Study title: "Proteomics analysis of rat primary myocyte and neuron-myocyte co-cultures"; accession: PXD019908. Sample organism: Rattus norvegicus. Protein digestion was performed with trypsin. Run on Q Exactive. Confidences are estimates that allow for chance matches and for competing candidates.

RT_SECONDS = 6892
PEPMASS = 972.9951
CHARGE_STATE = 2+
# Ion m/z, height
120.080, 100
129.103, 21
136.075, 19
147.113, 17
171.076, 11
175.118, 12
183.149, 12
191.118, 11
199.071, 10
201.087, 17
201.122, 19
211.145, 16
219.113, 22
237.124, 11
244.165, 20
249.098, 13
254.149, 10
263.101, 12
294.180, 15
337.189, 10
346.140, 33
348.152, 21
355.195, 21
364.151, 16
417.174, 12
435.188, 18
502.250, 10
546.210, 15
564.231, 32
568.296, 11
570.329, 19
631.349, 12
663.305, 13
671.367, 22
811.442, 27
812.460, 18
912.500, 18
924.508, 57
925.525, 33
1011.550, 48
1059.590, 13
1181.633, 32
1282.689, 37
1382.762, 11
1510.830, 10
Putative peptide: N[+0.9840]TFAEVTGLSPGVTYLFK (confidence 0.98)
Formula: C91H137N19O28
Monoisotopic mass: 1943.9880 Da
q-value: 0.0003
Precursor neutral mass: 1943.976 Da
Fragment assignments: 120.080 (Imm-F); 129.103 (y1-18); 136.075 (Imm-Y); 147.113 (y1); 191.118 (int. FA-28); 199.071 (b2-18); 201.087 (int. AE); 201.122 (int. VT); 219.113 (int. FA); 254.149 (int. PGV); 294.180 (y2); 346.140 (b3-18); 348.152 (int. FAE); 355.195 (int. GLSP); 364.151 (b3); 417.174 (b4-18); 435.188 (b4); 546.210 (b5-18); 564.231 (b5); 570.329 (y4); 631.349 (int. PGVTYL); 663.305 (b6); 671.367 (y5); 924.508 (y8); 1011.550 (y9); 1181.633 (y11); 1282.689 (y12); 1510.830 (y14)